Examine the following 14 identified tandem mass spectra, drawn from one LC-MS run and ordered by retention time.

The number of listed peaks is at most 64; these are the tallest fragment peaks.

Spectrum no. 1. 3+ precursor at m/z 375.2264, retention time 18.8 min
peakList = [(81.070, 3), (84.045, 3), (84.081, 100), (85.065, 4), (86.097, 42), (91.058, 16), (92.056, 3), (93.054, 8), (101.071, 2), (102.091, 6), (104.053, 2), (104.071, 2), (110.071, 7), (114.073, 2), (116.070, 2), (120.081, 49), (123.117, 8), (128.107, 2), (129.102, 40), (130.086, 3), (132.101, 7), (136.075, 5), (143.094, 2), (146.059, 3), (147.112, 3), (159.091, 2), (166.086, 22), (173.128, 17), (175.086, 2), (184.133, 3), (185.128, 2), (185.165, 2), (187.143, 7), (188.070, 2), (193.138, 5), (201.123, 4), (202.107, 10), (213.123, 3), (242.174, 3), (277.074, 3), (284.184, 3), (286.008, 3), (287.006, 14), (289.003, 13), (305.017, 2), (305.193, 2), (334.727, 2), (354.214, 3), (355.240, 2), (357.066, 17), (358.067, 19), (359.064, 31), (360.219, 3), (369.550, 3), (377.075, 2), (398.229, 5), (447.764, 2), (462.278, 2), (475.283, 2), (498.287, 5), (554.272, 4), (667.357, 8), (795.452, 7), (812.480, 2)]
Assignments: 84.081 (imm K-NH3), 86.097 (imm L/I), 104.053 (imm M), 120.081 (imm F), 166.086 (y1), 213.123 (b2-NH3), 355.240 (b6-NH3^2), 369.550 (precursor-NH3^3), 398.229 (y6^2), 447.764 (y7^2), 498.287 (y8^2), 554.272 (y4), 667.357 (y5), 795.452 (y6)
Rank 1: KTVKIRMTF
Conf.: 99%
Elemental formula: C51H90N14O12S
Backbone bonds with an ion: 6 of 8
Measured neutral mass: 1122.657 Da

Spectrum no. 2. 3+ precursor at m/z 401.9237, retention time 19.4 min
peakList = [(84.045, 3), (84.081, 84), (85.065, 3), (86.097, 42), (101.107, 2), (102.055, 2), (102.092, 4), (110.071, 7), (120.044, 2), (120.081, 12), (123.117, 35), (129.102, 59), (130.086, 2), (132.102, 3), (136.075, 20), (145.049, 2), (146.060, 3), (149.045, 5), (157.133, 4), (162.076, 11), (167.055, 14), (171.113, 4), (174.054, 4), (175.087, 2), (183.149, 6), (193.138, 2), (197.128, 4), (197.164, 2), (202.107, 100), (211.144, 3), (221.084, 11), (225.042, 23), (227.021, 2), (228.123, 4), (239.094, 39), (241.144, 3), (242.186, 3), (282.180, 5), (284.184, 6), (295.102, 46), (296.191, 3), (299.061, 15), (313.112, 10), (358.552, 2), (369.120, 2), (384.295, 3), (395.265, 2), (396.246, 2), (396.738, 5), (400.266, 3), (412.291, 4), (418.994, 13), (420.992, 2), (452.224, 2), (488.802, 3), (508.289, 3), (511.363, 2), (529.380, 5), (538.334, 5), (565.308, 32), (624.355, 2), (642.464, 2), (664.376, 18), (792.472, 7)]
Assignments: 84.081 (imm K-NH3), 86.097 (imm L/I), 101.107 (a1), 132.102 (y1), 136.075 (imm Y), 211.144 (b2-NH3), 282.180 (b3-NH3), 384.295 (a4), 395.265 (b4-NH3), 396.246 (precursor-NH3^3), 396.738 (y7^2), 412.291 (b4), 488.802 (y9^2), 508.289 (y4), 538.334 (y10^2), 565.308 (y5), 664.376 (y6), 792.472 (y7)
Rank 1: KVAIKVGGRYL
Conf.: 99%
Elemental formula: C56H98N16O13
Backbone bonds with an ion: 7 of 10
Measured neutral mass: 1202.749 Da

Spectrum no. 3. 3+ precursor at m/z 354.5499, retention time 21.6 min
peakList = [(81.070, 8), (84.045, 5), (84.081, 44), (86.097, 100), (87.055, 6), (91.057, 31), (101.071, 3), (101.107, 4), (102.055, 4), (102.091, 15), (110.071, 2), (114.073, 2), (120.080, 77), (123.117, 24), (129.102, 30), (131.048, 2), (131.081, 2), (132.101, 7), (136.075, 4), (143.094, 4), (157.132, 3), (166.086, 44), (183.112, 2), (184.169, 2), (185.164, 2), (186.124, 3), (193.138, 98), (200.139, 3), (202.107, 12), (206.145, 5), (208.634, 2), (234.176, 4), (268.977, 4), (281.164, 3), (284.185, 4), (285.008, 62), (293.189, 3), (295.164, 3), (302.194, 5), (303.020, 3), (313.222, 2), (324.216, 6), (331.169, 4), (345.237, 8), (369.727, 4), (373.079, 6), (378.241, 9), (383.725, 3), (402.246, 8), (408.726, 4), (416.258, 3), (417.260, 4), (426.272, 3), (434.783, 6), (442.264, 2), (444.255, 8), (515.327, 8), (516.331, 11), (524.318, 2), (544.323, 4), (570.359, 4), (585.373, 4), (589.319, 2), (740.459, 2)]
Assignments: 84.045 (imm E-H2O), 84.081 (imm K-NH3), 86.097 (imm L/I), 87.055 (imm N), 101.107 (a1), 102.055 (imm E), 120.080 (imm F), 166.086 (y1), 183.112 (b2-NH3), 200.139 (b2), 313.222 (b3), 378.241 (y3), 383.725 (b7-NH3^2), 442.264 (b4), 570.359 (b5)
Rank 1: KAIEKNVLF
Conf.: 99%
Elemental formula: C50H84N12O13
Backbone bonds with an ion: 6 of 8
Measured neutral mass: 1060.628 Da

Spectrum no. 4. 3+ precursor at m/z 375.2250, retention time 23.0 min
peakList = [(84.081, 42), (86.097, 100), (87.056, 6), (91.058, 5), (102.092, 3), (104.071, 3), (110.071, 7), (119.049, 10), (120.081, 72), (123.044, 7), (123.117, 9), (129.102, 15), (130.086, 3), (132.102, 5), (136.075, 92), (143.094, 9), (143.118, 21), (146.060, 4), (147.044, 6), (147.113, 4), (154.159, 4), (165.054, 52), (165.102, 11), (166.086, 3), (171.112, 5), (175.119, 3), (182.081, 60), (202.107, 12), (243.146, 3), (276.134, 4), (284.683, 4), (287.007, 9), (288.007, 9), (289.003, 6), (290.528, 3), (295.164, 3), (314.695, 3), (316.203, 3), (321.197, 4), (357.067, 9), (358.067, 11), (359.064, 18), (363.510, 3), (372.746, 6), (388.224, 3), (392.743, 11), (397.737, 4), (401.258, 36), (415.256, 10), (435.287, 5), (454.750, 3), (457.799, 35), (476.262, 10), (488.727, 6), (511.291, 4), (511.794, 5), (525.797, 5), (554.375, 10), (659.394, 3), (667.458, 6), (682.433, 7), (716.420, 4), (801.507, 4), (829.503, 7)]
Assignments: 84.081 (imm K-NH3), 86.097 (imm L/I), 120.081 (imm F), 136.075 (imm Y), 143.118 (GI-CO internal), 171.112 (GI internal), 182.081 (y1), 276.134 (b2), 295.164 (y2), 321.197 (b5-H2O^2), 415.256 (b7^2), 659.394 (b5), 716.420 (b6), 801.507 (a7), 829.503 (b7)
Rank 1: FQRKVGILY
Conf.: 99%
Elemental formula: C54H86N14O12
Backbone bonds with an ion: 5 of 8
Measured neutral mass: 1122.653 Da

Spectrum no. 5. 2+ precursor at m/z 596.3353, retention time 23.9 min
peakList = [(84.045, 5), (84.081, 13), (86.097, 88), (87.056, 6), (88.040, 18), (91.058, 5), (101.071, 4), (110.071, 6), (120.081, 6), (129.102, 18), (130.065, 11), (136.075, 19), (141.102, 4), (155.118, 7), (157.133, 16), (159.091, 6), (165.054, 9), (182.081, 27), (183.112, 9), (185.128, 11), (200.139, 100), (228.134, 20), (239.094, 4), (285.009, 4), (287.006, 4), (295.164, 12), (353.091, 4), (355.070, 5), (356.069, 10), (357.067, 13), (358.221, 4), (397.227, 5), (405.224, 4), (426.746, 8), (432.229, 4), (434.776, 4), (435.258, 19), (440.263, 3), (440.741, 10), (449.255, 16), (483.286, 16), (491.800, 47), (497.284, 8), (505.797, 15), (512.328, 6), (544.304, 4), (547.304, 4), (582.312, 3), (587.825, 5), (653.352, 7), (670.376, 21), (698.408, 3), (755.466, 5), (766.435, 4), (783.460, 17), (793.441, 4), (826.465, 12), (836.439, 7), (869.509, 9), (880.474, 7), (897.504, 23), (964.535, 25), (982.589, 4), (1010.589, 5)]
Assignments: 84.045 (imm Q-NH3), 84.081 (imm K-NH3), 86.097 (imm L/I), 87.056 (a1), 101.071 (imm Q), 136.075 (imm Y), 157.133 (AI-CO internal), 159.091 (imm W), 182.081 (y1), 185.128 (AI internal), 200.139 (a2), 228.134 (b2), 295.164 (y2), 405.224 (b6-NH3^2), 440.741 (b7-NH3^2), 449.255 (b7^2), 497.284 (b8-NH3^2), 505.797 (b8^2), 512.328 (b4), 587.825 (precursor-NH3^2), 698.408 (b5), 826.465 (b6), 836.439 (y6), 869.509 (a7), 880.474 (b7-NH3), 897.504 (b7), 964.535 (y7), 982.589 (a8), 1010.589 (b8)
Rank 1: NIKRWQAIY
Conf.: 99%
Elemental formula: C56H86N16O13
Backbone bonds with an ion: 7 of 8
Measured neutral mass: 1190.656 Da

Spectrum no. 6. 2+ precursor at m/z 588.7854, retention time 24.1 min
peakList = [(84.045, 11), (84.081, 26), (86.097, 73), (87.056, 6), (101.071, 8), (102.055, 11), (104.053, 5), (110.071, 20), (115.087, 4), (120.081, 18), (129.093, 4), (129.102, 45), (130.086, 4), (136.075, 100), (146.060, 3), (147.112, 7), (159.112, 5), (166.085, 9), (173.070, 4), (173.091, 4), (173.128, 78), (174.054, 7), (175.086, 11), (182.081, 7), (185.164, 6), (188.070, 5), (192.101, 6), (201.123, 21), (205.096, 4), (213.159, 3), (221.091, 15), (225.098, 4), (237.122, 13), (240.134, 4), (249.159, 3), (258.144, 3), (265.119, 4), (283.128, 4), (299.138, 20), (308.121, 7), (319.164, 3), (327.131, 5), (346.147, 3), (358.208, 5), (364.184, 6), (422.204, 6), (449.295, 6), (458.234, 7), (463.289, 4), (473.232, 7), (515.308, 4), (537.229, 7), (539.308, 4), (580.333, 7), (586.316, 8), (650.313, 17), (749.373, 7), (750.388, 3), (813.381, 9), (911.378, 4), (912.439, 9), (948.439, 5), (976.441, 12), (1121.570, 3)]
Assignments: 84.045 (imm Q-NH3), 84.081 (imm K-NH3), 86.097 (imm L/I), 101.071 (imm Q), 104.053 (imm M), 129.102 (y1-H2O), 130.086 (y1-NH3), 136.075 (imm Y), 147.112 (y1), 173.128 (a2), 201.123 (b2), 258.144 (y2-NH3), 299.138 (YY-CO internal), 327.131 (YY internal), 358.208 (y3-CH4SO), 364.184 (b3), 422.204 (y3), 473.232 (y4-CH4SO), 537.229 (y4), 586.316 (y5-CH4SO), 650.313 (y5), 749.373 (y6-CH4SO), 750.388 (y6-CH4SO 13C), 813.381 (y6), 912.439 (y7-CH4SO), 976.441 (y7)
Rank 1: SIYYIDM(+15.99)QK
Conf.: 99%
Elemental formula: C53H81N11O17S
Backbone bonds with an ion: 6 of 8
Measured neutral mass: 1175.556 Da

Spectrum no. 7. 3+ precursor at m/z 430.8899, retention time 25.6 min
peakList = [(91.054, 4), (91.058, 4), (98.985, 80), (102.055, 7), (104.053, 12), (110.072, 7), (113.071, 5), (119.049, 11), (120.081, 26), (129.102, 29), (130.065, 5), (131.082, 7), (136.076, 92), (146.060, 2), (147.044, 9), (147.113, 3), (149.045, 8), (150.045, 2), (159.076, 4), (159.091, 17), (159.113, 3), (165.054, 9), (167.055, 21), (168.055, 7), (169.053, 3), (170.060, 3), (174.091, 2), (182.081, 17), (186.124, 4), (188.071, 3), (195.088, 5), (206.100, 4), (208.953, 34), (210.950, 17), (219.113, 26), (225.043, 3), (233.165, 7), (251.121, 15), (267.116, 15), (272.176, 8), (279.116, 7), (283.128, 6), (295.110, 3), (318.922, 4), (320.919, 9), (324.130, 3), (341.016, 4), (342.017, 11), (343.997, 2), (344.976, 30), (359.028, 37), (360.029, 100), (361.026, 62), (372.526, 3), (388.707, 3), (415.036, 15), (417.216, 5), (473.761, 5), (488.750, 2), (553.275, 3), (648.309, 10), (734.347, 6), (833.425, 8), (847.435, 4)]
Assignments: 102.055 (imm E), 131.082 (a2), 159.076 (b2), 159.091 (imm W), 388.707 (y6^2), 417.216 (y7^2), 473.761 (y8^2), 648.309 (y5), 833.425 (y7)
Rank 1: GTWIGKGTERW
Conf.: 90%
Elemental formula: C59H87N17O16
Backbone bonds with an ion: 5 of 10
Measured neutral mass: 1289.648 Da

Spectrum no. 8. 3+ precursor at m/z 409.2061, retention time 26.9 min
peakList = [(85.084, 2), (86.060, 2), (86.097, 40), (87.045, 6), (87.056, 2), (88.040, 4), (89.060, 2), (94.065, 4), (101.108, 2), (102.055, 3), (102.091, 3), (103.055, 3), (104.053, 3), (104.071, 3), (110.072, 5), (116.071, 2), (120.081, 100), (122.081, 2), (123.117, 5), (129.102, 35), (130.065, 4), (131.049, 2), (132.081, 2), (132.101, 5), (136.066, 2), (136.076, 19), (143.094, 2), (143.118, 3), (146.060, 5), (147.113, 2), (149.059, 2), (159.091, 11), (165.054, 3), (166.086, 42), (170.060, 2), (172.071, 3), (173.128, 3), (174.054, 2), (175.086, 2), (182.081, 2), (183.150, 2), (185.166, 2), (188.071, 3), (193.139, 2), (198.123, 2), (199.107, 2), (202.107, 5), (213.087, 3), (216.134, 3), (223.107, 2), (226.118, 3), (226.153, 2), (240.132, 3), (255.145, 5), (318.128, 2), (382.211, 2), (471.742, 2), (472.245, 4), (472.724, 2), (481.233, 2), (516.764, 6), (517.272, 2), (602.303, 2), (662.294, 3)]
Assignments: 87.056 (imm N), 101.108 (a1), 102.055 (imm E), 104.053 (imm M), 120.081 (imm F), 159.091 (imm W), 166.086 (y1), 172.071 (GN internal), 198.123 (b2-H2O), 199.107 (b2-NH3), 216.134 (b2), 318.128 (MW internal), 472.245 (b8-H2O^2), 472.724 (b8-NH3^2), 481.233 (b8^2), 662.294 (b5)
Rank 1: KSMWEKGNVF
Conf.: 90%
Elemental formula: C56H84N14O15S
Backbone bonds with an ion: 4 of 9
Measured neutral mass: 1224.596 Da

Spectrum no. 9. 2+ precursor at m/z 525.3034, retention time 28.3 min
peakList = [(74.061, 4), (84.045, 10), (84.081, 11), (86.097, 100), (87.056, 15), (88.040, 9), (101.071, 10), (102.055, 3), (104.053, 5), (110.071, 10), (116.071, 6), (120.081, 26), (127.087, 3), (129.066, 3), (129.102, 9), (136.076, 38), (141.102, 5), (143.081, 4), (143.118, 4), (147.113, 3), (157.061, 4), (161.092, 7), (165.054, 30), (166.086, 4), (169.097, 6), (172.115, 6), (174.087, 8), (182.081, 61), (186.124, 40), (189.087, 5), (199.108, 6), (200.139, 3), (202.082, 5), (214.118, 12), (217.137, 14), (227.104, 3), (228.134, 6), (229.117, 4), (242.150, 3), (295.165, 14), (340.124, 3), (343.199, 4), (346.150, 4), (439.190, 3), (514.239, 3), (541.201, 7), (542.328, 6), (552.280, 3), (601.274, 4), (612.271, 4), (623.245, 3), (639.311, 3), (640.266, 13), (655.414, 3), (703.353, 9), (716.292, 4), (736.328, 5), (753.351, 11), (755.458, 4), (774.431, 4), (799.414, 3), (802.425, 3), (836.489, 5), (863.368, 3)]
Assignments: 74.061 (imm T), 84.045 (imm Q-NH3), 84.081 (imm K-NH3), 86.097 (imm L/I), 87.056 (a1), 101.071 (imm Q), 136.076 (imm Y), 182.081 (y1), 186.124 (a2), 200.139 (AK internal), 214.118 (b2), 242.150 (IQ internal), 295.165 (y2), 343.199 (TIQ internal), 836.489 (y7)
Rank 1: NVAKTIQLY
Conf.: 90%
Elemental formula: C48H80N12O14
Backbone bonds with an ion: 3 of 8
Measured neutral mass: 1048.592 Da

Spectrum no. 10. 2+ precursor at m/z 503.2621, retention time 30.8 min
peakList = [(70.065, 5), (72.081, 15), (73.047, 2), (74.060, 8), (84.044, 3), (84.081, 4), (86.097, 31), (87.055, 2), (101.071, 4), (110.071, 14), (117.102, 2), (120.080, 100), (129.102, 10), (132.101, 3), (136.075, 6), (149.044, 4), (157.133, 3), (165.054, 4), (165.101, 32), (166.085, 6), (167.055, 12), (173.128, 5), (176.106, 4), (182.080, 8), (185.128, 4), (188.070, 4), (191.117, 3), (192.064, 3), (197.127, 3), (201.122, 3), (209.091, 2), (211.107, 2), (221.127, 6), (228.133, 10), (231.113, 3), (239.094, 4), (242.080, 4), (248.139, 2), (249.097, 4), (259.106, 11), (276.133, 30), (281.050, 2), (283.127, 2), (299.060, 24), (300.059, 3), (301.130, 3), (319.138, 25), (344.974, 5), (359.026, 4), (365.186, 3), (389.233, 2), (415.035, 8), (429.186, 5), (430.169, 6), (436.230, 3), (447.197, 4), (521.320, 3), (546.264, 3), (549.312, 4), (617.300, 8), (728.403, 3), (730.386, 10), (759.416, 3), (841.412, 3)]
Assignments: 72.081 (imm V), 84.044 (imm Q-NH3), 86.097 (imm L/I), 101.071 (imm Q), 110.071 (imm H), 120.080 (imm F), 136.075 (imm Y), 157.133 (IA-CO internal), 182.080 (y1), 185.128 (IA internal), 228.133 (VQ internal), 248.139 (a2), 259.106 (b2-NH3), 276.133 (b2), 301.130 (y2-H2O), 319.138 (y2), 365.186 (VQH internal), 429.186 (y3-H2O), 430.169 (y3-NH3), 436.230 (AVQH internal), 447.197 (y3), 546.264 (y4), 617.300 (y5), 730.386 (y6), 841.412 (y7-NH3)
Rank 1: FQIAVQHY
Conf.: 99%
Elemental formula: C48H68N12O12
Backbone bonds with an ion: 6 of 7
Measured neutral mass: 1004.510 Da

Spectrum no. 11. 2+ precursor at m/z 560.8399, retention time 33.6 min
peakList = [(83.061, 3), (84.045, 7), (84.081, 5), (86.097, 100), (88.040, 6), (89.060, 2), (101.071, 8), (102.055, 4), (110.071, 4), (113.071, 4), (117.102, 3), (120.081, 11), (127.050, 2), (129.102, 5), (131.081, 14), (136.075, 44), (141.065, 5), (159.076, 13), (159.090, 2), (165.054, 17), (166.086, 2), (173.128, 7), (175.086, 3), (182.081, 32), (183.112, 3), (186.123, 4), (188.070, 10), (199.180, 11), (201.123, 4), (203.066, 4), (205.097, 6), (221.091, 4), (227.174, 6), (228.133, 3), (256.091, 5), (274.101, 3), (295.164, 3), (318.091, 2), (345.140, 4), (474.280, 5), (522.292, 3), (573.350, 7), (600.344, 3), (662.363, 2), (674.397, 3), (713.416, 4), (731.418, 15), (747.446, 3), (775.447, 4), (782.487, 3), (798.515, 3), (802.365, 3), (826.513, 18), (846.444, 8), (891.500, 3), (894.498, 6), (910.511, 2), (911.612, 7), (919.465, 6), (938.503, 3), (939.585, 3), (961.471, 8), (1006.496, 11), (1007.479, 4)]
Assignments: 84.045 (imm Q-NH3), 86.097 (imm L/I), 101.071 (imm Q), 136.075 (imm Y), 182.081 (y1), 199.180 (a2), 227.174 (b2), 295.164 (y2), 798.515 (a7), 826.513 (b7), 894.498 (y7), 911.612 (a8), 939.585 (b8)
Rank 1: ILIRTTQIY
Conf.: 90%
Elemental formula: C52H89N13O14
Backbone bonds with an ion: 3 of 8
Measured neutral mass: 1119.665 Da

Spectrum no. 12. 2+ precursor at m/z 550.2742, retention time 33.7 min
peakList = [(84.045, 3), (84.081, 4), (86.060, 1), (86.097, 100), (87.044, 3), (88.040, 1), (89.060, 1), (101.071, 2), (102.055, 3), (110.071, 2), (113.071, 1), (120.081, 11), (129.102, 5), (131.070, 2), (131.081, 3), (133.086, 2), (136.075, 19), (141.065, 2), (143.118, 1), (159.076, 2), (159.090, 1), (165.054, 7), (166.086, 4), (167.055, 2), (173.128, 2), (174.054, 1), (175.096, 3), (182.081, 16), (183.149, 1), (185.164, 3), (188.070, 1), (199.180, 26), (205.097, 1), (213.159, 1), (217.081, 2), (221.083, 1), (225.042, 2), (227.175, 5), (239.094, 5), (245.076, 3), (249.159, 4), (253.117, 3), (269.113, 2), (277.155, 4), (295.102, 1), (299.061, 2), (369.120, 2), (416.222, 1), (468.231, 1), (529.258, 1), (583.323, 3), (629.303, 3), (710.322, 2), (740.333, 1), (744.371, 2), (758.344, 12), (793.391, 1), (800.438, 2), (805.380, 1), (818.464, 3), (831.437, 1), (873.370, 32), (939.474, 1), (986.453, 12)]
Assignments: 84.045 (imm E-H2O), 86.097 (imm L/I), 88.040 (imm D), 102.055 (imm E), 120.081 (imm F), 136.075 (imm Y), 182.081 (y1), 199.180 (a2), 205.097 (FG internal), 217.081 (DE-CO internal), 227.175 (b2), 245.076 (DE internal), 269.113 (y2), 416.222 (b7^2), 629.303 (y5), 740.333 (y6-H2O), 758.344 (y6), 831.437 (b7), 873.370 (y7), 986.453 (y8)
Rank 1: ILDERFGSY
Conf.: 99%
Elemental formula: C50H74N12O16
Backbone bonds with an ion: 6 of 8
Measured neutral mass: 1098.534 Da

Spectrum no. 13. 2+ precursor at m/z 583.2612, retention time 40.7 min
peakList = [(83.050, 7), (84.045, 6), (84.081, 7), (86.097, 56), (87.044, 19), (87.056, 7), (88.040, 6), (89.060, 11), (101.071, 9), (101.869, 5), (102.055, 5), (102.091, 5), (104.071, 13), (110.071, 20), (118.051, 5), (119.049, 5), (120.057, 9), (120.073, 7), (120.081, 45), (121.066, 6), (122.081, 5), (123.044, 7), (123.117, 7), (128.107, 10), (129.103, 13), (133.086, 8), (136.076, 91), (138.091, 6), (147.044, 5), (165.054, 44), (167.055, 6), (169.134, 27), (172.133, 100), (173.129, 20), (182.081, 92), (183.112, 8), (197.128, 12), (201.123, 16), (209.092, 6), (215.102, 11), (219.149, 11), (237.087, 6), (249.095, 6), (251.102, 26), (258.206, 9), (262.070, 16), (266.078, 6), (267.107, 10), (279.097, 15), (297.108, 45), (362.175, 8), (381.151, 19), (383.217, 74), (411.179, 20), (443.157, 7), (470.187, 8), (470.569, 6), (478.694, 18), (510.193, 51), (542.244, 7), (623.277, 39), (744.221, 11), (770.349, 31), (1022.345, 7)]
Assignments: 84.045 (imm E-H2O), 86.097 (imm L/I), 88.040 (a1), 101.071 (imm Q), 102.055 (imm E), 110.071 (imm H), 120.081 (imm F), 136.076 (imm Y), 182.081 (y1), 215.102 (VD internal), 249.095 (HE-H2O internal), 267.107 (HE internal), 279.097 (y2-H2O), 297.108 (y2), 362.175 (FVD internal), 381.151 (b3), 510.193 (b4), 623.277 (b5), 770.349 (b6)
Rank 1: DQHEIFVDY
Conf.: 99%
Elemental formula: C53H72N12O18
Backbone bonds with an ion: 6 of 8
Measured neutral mass: 1164.508 Da

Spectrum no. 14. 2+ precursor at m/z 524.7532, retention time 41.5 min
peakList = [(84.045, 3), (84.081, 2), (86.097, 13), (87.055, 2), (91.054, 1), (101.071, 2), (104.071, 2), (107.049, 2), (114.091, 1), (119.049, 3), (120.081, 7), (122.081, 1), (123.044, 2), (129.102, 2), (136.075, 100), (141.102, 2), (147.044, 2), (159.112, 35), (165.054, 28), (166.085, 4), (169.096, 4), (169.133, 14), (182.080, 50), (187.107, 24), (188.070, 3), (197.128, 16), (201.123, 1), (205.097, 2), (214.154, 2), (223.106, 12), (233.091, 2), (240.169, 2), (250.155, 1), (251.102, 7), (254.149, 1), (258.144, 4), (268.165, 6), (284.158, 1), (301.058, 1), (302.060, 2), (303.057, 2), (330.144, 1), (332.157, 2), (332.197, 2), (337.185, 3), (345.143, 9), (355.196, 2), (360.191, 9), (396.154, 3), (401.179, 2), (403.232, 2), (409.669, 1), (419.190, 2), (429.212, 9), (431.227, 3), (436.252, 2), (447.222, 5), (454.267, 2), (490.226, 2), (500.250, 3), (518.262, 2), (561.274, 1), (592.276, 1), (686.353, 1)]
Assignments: 136.075 (imm Y), 159.112 (a2), 169.096 (b2-H2O), 169.133 (PV-CO internal), 182.080 (y1), 187.107 (b2), 197.128 (PV internal), 223.106 (YS-CO internal), 233.091 (YS-H2O internal), 251.102 (YS internal), 258.144 (b3), 268.165 (VAP internal), 337.185 (b4-H2O), 345.143 (y2), 355.196 (b4), 360.191 (PVY internal), 431.227 (APVY internal), 436.252 (b5-H2O), 447.222 (PVYS internal), 454.267 (b5), 686.353 (b7-H2O)
Rank 1: SVAPVYSYY
Conf.: 99%
Elemental formula: C51H69N9O15
Backbone bonds with an ion: 6 of 8
Measured neutral mass: 1047.492 Da

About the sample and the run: The sample under study is from Homo sapiens. Experimental condition: material: kidney tumour tissue; clinical group: renal cell carcinoma; extract: HLA class I immunopeptides (W6/32 immunoprecipitation); fraction: 3. Protease treatment was omitted before the peptides were measured. The instrument used was Q Exactive HF.